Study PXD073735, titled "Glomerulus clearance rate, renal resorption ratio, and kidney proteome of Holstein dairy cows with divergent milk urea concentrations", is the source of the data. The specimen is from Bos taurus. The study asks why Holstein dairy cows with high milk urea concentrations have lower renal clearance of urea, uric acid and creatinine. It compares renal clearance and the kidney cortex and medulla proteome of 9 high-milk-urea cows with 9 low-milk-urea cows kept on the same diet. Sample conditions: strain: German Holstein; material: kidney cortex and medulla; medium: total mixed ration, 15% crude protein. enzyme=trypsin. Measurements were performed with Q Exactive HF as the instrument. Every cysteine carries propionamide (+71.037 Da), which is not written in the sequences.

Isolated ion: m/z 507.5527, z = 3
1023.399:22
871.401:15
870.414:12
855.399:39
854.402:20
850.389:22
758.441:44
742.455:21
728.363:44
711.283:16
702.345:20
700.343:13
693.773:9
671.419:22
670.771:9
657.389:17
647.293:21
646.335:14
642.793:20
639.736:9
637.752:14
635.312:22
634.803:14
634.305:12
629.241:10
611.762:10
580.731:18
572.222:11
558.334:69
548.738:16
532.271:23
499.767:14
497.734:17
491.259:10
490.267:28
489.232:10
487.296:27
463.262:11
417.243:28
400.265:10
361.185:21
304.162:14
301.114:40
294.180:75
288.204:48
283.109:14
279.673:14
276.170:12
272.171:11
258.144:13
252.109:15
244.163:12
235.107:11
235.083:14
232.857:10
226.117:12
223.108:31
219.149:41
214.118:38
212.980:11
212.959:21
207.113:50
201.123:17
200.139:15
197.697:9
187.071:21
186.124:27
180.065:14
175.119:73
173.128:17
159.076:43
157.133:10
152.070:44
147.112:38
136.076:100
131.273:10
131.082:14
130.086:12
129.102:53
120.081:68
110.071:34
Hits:
1) VFNHNDM(ox)DDLER | 99%
Formula: C62H93N19O24S
Precursor mass error: +0.1 ppm
Intensity explained: 21%
Bond coverage: 9 of 11
Protein match: Serine palmitoyltransferase 1 (SPTLC1, Q3MHG1)
Protein positions: 208-219
Peak labels:
- 175.119: y(1)
- 304.162: y(2)
- 417.243: y(3)
- 532.271: y(4)
- 647.293: y(5)
- 1023.399: y(8)
- 580.731: y(9)++
- 637.752: y(10)++
- 711.283: y(11)++
- 361.185: b(3)
- 572.222: y(9)-NH3++
- 629.241: y(10)-NH3++
- 219.149: a(2)
- 110.071: imm(H)
- 120.081: imm(F)